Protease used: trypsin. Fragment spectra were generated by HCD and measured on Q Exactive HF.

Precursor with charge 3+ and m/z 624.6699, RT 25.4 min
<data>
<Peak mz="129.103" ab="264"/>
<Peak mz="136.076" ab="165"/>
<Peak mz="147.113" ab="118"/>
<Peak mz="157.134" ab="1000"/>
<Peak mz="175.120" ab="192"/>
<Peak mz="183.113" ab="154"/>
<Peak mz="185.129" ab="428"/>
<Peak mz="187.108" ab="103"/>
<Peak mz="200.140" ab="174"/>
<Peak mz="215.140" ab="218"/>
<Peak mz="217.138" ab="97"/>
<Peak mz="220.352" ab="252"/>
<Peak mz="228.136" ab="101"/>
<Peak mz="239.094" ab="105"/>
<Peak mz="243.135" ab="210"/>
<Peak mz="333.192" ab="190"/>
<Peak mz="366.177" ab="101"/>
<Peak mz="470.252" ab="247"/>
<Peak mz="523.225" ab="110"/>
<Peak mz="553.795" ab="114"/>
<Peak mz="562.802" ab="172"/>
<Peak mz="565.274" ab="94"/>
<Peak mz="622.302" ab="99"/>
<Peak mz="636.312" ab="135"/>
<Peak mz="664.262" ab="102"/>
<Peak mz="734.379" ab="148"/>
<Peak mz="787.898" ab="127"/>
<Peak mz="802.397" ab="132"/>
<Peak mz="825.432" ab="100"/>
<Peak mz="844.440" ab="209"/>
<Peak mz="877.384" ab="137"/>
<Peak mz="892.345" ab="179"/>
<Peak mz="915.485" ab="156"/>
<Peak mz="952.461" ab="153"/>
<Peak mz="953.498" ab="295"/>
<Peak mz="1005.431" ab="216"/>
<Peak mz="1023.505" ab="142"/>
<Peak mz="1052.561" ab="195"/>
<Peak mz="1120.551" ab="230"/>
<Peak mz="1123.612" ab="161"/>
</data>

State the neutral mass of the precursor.
Taking the proton mass 1.00728 off the m/z and then multiplying by 3 gives 1870.988 Da.

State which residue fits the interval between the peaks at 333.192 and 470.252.
Subtraction gives 137.060, which matches the residue mass of histidine (H) (137.059).

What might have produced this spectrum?
- AILAENHAVGAGQAVHWK (prob. 99%)

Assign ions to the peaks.
129.103 = y1-H2O, 147.113 = y1, 157.134 = a2, 185.129 = b2, 228.136 = internal-AVG, 333.192 = y2, 470.252 = y3, 553.795 = y11-NH3 2+, 787.898 = y15 2+, 825.432 = y7, 844.440 = y16 2+, 953.498 = y9, 1052.561 = y10, 1123.612 = y11

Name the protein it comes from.
Tsp1 domain TSP12 (Precursor),related protein (BN1205_109500, V5BDH0), residues 890 to 907.

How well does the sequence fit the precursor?
Theoretical m/z = 624.6673, thus error = +4.1 ppm.

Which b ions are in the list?
b2.